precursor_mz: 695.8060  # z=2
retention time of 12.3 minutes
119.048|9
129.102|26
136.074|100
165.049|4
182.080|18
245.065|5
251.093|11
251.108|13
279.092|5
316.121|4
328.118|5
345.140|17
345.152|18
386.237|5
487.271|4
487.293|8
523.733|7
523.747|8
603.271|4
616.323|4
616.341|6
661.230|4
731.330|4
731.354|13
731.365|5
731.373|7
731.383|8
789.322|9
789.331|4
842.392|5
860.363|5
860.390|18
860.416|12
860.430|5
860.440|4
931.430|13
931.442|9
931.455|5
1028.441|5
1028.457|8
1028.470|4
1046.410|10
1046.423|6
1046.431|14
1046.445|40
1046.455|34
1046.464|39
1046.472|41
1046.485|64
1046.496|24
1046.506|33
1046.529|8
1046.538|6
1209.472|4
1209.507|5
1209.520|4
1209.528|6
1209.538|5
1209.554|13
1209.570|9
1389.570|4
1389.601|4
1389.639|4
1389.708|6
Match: SGLKTEDEADYY
Est. probability: 0.99
Modifications: none; Formula: C60H87N13O25; Error: +2.8 ppm; Matched intensity: 32%; Backbone bonds with an ion: 8 of 11; Protein: Immunoglobulin lambda variable 6-57 (IGLV6-57, P01721); Position in protein: 98-109; Organism: Homo sapiens; Observed mass: 1389.597 Da; Stretches of unproven order: S1-K4
Assigned peaks:
119.048|9 ?
129.102|26 ?
136.074|100 imm(Y)
165.049|4 ?
182.080|18 y1
245.065|5 ?
251.093|11 ?
251.108|13 ?
279.092|5 ?
316.121|4 ?
328.118|5 ?
345.140|17 y2
345.152|18 ?
386.237|5 b4
487.271|4 ?
487.293|8 b5
523.733|7 b10(2+)
523.747|8 ?
603.271|4 ?
616.323|4 b6
616.341|6 ?
661.230|4 ?
731.330|4 ?
731.354|13 b7
731.365|5 ?
731.373|7 ?
731.383|8 ?
789.322|9 ?
789.331|4 ?
842.392|5 b8-H2O
860.363|5 ?
860.390|18 b8
860.416|12 ?
860.430|5 ?
860.440|4 ?
931.430|13 ?
931.442|9 b9
931.455|5 ?
1028.441|5 ?
1028.457|8 b10-H2O
1028.470|4 ?
1046.410|10 ?
1046.423|6 ?
1046.431|14 ?
1046.445|40 ?
1046.455|34 ?
1046.464|39 b10
1046.472|41 ?
1046.485|64 ?
1046.496|24 ?
1046.506|33 ?
1046.529|8 ?
1046.538|6 ?
1209.472|4 ?
1209.507|5 ?
1209.520|4 ?
1209.528|6 b11
1209.538|5 ?
1209.554|13 ?
1209.570|9 ?
1389.570|4 ?
1389.601|4 ?
1389.639|4 ?
1389.708|6 ?

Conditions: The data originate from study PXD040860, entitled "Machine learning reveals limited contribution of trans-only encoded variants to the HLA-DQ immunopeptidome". Sample origin: Homo sapiens. Sample conditions: run type: fraction series; strain: IHW09031; material: HLA-homozygous B lymphoblastoid cells; medium: RPMI with 15% fetal bovine serum and sodium pyruvate; extract: HLA-DQ-bound peptides (SPVL3 antibody affinity eluate); fraction: RP-HPLC fraction 18. Protease: none. Spectrometer: TripleTOF 5600.